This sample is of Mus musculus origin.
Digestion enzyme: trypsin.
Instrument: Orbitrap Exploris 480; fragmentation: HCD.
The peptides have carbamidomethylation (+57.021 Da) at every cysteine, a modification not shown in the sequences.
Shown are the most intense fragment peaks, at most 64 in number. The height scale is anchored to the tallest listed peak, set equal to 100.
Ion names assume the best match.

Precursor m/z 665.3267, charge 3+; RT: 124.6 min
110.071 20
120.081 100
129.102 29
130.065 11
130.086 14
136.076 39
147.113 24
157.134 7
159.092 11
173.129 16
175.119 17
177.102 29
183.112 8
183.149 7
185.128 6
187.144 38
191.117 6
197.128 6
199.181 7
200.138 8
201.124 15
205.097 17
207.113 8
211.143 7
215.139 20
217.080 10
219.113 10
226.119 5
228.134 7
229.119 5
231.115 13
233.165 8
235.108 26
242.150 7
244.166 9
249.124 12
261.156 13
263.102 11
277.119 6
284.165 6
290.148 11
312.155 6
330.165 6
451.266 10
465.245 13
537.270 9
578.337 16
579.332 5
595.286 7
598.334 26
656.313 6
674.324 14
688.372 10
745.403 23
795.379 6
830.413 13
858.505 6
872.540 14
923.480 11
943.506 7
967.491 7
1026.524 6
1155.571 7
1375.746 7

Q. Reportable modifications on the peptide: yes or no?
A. Yes. To report: oxidation on M9.

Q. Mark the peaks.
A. imm. H = 110.071, imm. F = 120.081, y1-H2O = 129.102, y1-NH3 = 130.086, y1 = 147.113, a2 = 177.102, b2 = 205.097, y2 = 261.156, int. LSE-H2O = 312.155, int. LSE = 330.165, y4 = 537.270, y5-H2O = 656.313, y5 = 674.324, y13 2+ = 795.379, y7 = 830.413, y8 = 943.506, y10-CH4SO = 1155.571

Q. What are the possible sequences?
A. GFLSELQEM(ox)LGVHFENK
Est. probability: 99%
Alternatives: none close

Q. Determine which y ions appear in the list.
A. y1, y2, y4, y5, y7, y8 and y13.